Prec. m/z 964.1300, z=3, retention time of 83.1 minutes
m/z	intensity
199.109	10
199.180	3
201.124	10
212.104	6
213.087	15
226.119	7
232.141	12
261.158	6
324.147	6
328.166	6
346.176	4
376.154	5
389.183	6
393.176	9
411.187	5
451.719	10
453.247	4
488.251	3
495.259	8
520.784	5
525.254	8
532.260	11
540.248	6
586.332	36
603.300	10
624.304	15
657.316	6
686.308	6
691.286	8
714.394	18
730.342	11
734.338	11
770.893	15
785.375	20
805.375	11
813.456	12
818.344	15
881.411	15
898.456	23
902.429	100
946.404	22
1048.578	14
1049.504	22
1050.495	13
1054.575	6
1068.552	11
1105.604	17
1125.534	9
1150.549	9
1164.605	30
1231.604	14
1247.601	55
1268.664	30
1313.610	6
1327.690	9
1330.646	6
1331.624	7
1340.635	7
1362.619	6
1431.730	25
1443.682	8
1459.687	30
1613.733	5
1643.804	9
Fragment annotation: 199.109: int. PT | 201.124: b2 | 213.087: int. PD | 232.141: y2 | 328.166: int. PTF-H2O | 346.176: int. PTF | 411.187: int. PDPT | 451.719: y9^2+ | 525.254: y10^2+ | 532.260: y5 | 603.300: y6 | 624.304: y12^2+ | 730.342: y14^2+ | 734.338: y7 | 805.375: y8 | 902.429: y9 | 1048.578: b10 | 1049.504: y10 | 1105.604: b11 | 1150.549: y11 | 1247.601: y12 | 1268.664: b12 | 1362.619: y13 | 1431.730: b13 | 1459.687: y14 | 1643.804: b15
Assignment: SLPLQTSHALGYYPDPTFPAMAGWGGR [fairly high]
Modified residues: none; Monoisotopic mass: 2889.3908 Da; Error: -7.8 ppm; Taxon: Mus musculus; Order not fixed by the main ion series: S1-L2, P3-L10, G23-G25, G26-R27

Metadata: The sample was sourced from Mus musculus. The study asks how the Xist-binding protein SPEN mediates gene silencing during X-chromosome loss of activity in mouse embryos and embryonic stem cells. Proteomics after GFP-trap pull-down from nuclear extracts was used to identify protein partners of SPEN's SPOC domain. The sample: material: nuclear extract; extract: GFP-trap immunoprecipitate. Protease used: trypsin. Tandem mass spectra were obtained on Q Exactive HF-X by means of HCD fragmentation.